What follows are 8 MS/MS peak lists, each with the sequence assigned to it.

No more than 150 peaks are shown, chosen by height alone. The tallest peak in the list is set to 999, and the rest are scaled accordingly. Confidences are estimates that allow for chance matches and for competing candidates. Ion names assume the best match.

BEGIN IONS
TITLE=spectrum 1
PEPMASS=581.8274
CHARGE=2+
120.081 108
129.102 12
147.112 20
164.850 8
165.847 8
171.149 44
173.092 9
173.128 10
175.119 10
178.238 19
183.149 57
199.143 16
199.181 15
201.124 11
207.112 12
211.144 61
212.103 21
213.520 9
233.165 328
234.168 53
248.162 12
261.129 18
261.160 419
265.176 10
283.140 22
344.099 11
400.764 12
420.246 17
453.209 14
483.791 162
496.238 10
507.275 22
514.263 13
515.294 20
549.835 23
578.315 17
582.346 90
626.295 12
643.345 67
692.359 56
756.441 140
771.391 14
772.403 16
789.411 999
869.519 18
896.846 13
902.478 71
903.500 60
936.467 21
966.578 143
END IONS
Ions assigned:
147.112 y1 +K
248.162 y2 +T
420.246 y4 +TA
507.275 y5 +S
578.315 y6 +A
692.359 y7 +N
789.411 y8 +P
261.160 b2 +FL
129.102 y1-H2O
233.165 a2
173.092 int(TA)
183.149 int(IP-CO)
211.144 int(IP)
212.103 int(PN)
283.140 int(PNA)
120.081 F immonium
234.168 a2 isotope
Plausible peptides:
1. FLIPNASTATK: very strong
Calculated mass: 1161.6394 Da; Intensity explained: 67%; Cleavages seen: 8 of 10; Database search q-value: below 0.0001; Measured neutral mass: 1161.640 Da

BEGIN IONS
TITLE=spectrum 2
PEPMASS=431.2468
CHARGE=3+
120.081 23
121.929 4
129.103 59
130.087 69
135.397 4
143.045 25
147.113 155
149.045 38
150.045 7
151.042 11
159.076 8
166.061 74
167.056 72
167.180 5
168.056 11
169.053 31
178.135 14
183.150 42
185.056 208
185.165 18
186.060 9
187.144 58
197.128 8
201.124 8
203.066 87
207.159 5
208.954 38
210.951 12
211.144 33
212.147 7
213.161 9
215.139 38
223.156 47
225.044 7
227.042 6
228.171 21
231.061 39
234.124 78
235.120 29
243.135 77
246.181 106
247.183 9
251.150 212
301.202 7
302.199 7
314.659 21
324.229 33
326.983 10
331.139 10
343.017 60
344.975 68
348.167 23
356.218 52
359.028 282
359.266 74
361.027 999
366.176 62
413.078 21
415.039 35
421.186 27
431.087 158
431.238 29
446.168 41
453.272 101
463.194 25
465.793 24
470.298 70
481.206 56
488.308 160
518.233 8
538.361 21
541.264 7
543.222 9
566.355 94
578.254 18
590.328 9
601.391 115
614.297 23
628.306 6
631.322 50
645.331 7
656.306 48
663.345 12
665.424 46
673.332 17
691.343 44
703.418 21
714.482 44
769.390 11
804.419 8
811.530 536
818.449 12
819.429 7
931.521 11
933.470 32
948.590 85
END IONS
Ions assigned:
147.113 y1 +K
246.181 y2 +V
359.266 y3 +L
488.308 y4 +E
601.391 y5 +L
301.202 y5 2+
714.482 y6 +L
811.530 y7 +P
948.590 y8 +H
231.061 b2 +DD
481.206 b4 +LH
578.254 b5 +P
691.343 b6 +L
804.419 b7 +L
933.470 b8 +E
129.103 y1-H2O
130.087 y1-NH3
228.171 y2-H2O
470.298 y4-H2O
465.793 y8-H2O 2+
463.194 b4-H2O
673.332 b6-H2O
203.066 a2
663.345 a6
324.229 int(PLL)
356.218 int(LLE)
366.176 int(DLH)
453.272 int(PLLE)
566.355 int(PLLEL)
665.424 int(PLLELV)
247.183 y2 isotope
Plausible peptides:
1. DDLHPLLELVK: very strong
Calculated mass: 1290.7184 Da; Intensity explained: 41%; Cleavages seen: 9 of 10; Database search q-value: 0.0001; Measured neutral mass: 1290.719 Da

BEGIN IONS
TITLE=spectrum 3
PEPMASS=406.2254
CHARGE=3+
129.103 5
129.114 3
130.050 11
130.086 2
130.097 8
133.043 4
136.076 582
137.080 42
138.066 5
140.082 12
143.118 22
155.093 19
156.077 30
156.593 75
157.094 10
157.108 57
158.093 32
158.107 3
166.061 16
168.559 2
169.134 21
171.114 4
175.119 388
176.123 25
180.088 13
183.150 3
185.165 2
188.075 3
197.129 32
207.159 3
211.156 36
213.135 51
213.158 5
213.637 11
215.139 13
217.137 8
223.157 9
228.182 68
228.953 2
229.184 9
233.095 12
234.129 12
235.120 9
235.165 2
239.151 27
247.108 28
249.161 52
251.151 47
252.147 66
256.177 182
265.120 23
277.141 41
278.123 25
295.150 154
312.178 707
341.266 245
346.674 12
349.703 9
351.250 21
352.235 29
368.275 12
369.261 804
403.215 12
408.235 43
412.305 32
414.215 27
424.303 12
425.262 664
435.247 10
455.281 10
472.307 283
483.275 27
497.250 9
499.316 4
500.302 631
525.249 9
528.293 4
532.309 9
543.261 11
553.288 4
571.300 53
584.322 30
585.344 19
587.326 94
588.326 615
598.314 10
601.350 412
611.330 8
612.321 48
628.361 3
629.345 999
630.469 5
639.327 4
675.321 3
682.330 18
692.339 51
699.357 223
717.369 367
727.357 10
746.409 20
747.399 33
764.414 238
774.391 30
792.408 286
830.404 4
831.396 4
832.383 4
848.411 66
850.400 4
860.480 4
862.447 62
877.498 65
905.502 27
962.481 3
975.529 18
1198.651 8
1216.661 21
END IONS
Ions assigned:
175.119 y1 +R
312.178 y2 +H
156.593 y2 2+
425.262 y3 +I
213.135 y3 2+
588.326 y4 +Y
717.369 y5 +E
848.411 y6 +M
256.177 b2 +RV
369.261 b3 +L
500.302 b4 +M
629.345 b5 +E
792.408 b6 +Y
157.108 y1-H2O
158.093 y1-NH3
295.150 y2-NH3
408.235 y3-NH3
571.300 y4-NH3
699.357 y5-H2O
830.404 y6-H2O
239.151 b2-NH3
351.250 b3-H2O
352.235 b3-NH3
483.275 b4-NH3
611.330 b5-H2O
612.321 b5-NH3
774.391 b6-H2O
129.114 a1
228.182 a2
341.266 a3
472.307 a4
601.350 a5
764.414 a6
1216.661 precursor
185.165 int(VL-CO)
213.158 int(VL)
223.157 int(IH-CO)
251.151 int(IH)
414.215 int(YIH)
543.261 int(EYIH)
136.076 Y immonium
137.080 Y immonium isotope
157.094 y2 2+ isotope
176.123 y1 isotope
213.637 y3 2+ isotope
229.184 a2 isotope
Plausible peptides:
1. RVLMEYIHR: very strong
Calculated mass: 1215.6546 Da; Intensity explained: 88%; Cleavages seen: 7 of 8; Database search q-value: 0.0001; Measured neutral mass: 1215.654 Da

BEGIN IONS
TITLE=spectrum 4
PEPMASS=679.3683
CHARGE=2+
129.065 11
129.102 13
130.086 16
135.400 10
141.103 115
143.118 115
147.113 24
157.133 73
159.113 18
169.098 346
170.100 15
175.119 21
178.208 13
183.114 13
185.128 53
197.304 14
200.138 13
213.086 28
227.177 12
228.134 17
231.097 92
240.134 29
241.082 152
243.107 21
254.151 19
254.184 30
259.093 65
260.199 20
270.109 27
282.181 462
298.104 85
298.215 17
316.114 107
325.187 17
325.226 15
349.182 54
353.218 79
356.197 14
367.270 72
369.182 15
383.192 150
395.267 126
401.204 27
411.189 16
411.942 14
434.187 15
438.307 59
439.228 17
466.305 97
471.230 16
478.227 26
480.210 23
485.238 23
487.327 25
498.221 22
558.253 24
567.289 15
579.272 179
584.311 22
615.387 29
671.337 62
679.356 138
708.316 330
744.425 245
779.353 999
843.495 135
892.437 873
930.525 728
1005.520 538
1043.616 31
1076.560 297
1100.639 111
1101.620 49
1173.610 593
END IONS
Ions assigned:
175.119 y1 +R
349.182 y3 +SS
478.227 y4 +E
579.272 y5 +T
708.316 y6 +E
779.353 y7 +A
892.437 y8 +L
1005.520 y9 +L
1076.560 y10 +A
1173.610 y11 +P
185.128 b2 +LA
282.181 b3 +P
353.218 b4 +A
466.305 b5 +L
157.133 a2
254.184 a3
325.226 a4
438.307 a5
141.103 int(AP-CO)
169.098 int(AP)
213.086 int(ET-H2O)
227.177 int(LL)
231.097 int(ET)
240.134 int(APA)
298.215 int(ALL)
395.267 int(PALL)
170.100 int(AP) isotope
Plausible peptides:
1. LAPALLAETESSR: very strong
Calculated mass: 1356.7249 Da; Intensity explained: 66%; Cleavages seen: 10 of 12; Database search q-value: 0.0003; Measured neutral mass: 1356.722 Da

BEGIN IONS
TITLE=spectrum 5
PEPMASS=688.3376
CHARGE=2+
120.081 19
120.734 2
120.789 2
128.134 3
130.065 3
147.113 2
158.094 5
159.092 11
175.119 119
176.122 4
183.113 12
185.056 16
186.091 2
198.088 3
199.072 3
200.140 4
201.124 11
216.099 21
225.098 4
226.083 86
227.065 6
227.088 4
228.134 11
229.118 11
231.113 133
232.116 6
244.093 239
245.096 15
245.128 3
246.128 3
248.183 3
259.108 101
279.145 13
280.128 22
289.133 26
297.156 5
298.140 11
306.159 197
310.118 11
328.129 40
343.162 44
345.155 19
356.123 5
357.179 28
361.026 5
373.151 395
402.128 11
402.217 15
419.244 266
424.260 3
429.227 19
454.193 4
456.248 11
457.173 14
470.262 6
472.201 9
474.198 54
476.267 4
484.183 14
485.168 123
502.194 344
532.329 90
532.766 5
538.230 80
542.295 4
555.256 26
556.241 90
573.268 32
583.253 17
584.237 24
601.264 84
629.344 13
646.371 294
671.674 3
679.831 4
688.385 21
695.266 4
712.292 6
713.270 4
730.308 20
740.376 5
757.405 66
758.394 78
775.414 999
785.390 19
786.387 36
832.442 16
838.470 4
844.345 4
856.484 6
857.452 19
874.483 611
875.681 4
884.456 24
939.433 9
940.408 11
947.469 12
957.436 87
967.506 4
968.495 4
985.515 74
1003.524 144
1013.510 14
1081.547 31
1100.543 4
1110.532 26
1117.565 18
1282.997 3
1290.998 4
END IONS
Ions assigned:
175.119 y1 +R
306.159 y2 +M
419.244 y3 +I
532.329 y4 +I
646.371 y5 +N
775.414 y6 +E
874.483 y7 +V
1003.524 y8 +E
1117.565 y9 +N
259.108 b2 +[Gln->pyro-Glu]-QF
373.151 b3 +N
502.194 b4 +E
601.264 b5 +V
730.308 b6 +E
844.345 b7 +N
957.436 b8 +I
158.094 y1-NH3
289.133 y2-NH3
402.217 y3-NH3
629.344 y5-NH3
757.405 y6-H2O
758.394 y6-NH3
857.452 y7-NH3
429.227 y7-NH3 2+
985.515 y8-H2O
1100.543 y9-NH3
356.123 b3-NH3
484.183 b4-H2O
485.168 b4-NH3
583.253 b5-H2O
584.237 b5-NH3
712.292 b6-H2O
940.408 b8-NH3
231.113 a2
345.155 a3
474.198 a4
573.268 a5
679.831 precursor-NH3 2+
200.140 int(NI-CO)
201.124 int(EV-CO)
216.099 int(NE-CO)
226.083 int(NE-H2O)
228.134 int(NI)
229.118 int(EV)
244.093 int(NE)
343.162 int(NEV)
357.179 int(ENI)
456.248 int(VENI)
470.262 int(ENII)
472.201 int(NEVE)
120.081 F immonium
176.122 y1 isotope
227.088 int(NE-H2O) isotope
232.116 a2 isotope
245.096 int(NE) isotope
Plausible peptides:
1. [Gln->pyro-Glu]-QFNEVENIIMR: very strong
Calculated mass: 1374.6602 Da; Intensity explained: 88%; Cleavages seen: 9 of 10; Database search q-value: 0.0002; Measured neutral mass: 1374.661 Da

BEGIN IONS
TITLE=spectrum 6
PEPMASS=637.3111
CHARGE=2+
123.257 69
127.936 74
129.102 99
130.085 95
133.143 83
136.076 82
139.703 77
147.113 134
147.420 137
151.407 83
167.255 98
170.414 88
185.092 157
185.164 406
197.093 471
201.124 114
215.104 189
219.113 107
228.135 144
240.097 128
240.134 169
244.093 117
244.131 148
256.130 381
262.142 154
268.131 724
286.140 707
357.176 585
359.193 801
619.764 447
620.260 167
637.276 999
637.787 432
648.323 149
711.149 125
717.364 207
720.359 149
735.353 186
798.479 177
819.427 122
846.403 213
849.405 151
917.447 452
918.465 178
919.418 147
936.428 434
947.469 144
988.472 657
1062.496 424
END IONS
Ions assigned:
147.113 y1 +K
262.142 y2 +D
359.193 y3 +P
717.364 y6 +MNL
846.403 y7 +E
917.447 y8 +A
988.472 y9 +A
215.104 b2 +[Acetyl]-AT
286.140 b3 +A
357.176 b4 +A
129.102 y1-H2O
130.085 y1-NH3
244.131 y2-H2O
197.093 b2-H2O
268.131 b3-H2O
228.135 int(NL)
Plausible peptides:
1. [Acetyl]-ATAAAEMNLPDK: very strong
Calculated mass: 1272.6020 Da; Intensity explained: 46%; Cleavages seen: 8 of 11; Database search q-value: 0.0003; Measured neutral mass: 1272.608 Da

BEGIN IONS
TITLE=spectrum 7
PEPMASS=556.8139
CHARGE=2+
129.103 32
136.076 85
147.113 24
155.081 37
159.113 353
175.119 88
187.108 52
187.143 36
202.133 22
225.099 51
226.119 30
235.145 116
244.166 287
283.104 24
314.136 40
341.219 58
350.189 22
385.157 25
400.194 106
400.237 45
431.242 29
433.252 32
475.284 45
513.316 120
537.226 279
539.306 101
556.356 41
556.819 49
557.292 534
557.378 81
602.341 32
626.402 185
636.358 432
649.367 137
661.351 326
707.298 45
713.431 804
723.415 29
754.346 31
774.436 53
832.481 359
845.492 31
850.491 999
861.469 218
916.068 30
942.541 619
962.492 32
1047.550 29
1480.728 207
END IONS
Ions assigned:
175.119 y1 +R
513.316 y4 +IPQ
626.402 y5 +I
713.431 y6 +S
850.491 y7 +H
475.284 y8 2+ +V
400.194 b3 +YVH
832.481 y7-H2O
235.145 a2
556.819 precursor 2+
225.099 int(HS)
226.119 int(PQ)
136.076 Y immonium
Plausible peptides:
1. YVHSIIPQR: very strong
Calculated mass: 1111.6138 Da; Intensity explained: 41%; Cleavages seen: 6 of 8; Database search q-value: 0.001; Measured neutral mass: 1111.613 Da

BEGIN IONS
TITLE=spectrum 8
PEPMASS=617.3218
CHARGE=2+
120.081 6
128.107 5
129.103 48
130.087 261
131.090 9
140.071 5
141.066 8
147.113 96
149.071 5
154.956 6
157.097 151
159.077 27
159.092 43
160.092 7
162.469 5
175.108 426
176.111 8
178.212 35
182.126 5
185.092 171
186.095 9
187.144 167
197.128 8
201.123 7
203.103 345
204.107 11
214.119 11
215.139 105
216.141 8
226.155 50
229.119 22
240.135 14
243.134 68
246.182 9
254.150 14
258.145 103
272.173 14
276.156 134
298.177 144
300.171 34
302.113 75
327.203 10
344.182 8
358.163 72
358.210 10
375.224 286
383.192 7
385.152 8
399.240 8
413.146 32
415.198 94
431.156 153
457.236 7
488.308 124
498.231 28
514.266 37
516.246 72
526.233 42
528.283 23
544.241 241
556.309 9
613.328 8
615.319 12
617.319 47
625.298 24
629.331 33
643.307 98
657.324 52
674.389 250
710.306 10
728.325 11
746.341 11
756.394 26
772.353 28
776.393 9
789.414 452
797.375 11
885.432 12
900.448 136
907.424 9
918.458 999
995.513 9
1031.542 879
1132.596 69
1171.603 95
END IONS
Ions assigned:
147.113 y1 +K
276.156 y2 +E
375.224 y3 +V
488.308 y4 +I
674.389 y5 +W
789.414 y6 +D
918.458 y7 +E
1031.542 y8 +I
1132.596 y9 +T
203.103 b2 +TT
746.341 b6
129.103 y1-H2O
130.087 y1-NH3
258.145 y2-H2O
900.448 y7-H2O
185.092 b2-H2O
298.177 b3-H2O
728.325 b6-H2O
175.108 a2
617.319 precursor 2+
187.144 int(TI-CO)
197.128 int(TI-H2O)
201.123 int(VE-CO)
215.139 int(TI)
229.119 int(VE)
243.134 int(IE)
300.171 int(WI)
302.113 int(DW)
344.182 int(TIE)
358.163 int(IED)
399.240 int(WIV)
413.146 int(EDW-H2O)
415.198 int(DWI)
431.156 int(EDW)
514.266 int(DWIV)
528.283 int(WIVE)
544.241 int(IEDW)
159.092 W immonium
131.090 y1-NH3 isotope
176.111 a2 isotope
186.095 b2-H2O isotope
204.107 b2 isotope
216.141 int(TI) isotope
Plausible peptides:
1. TTIEDWIVEK: very strong
Calculated mass: 1232.6289 Da; Intensity explained: 86%; Cleavages seen: 9 of 9; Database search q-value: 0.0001; Measured neutral mass: 1232.629 Da

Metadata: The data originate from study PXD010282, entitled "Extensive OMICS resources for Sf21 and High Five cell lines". The study covers Spodoptera frugiperda and Trichoplusia ni. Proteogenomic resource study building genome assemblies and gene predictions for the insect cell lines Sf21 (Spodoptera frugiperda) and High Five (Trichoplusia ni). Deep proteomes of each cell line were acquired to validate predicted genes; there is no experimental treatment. The sample was digested using trypsin. Fragment peaks have been charge-reduced to 1+ wherever their charge could be determined.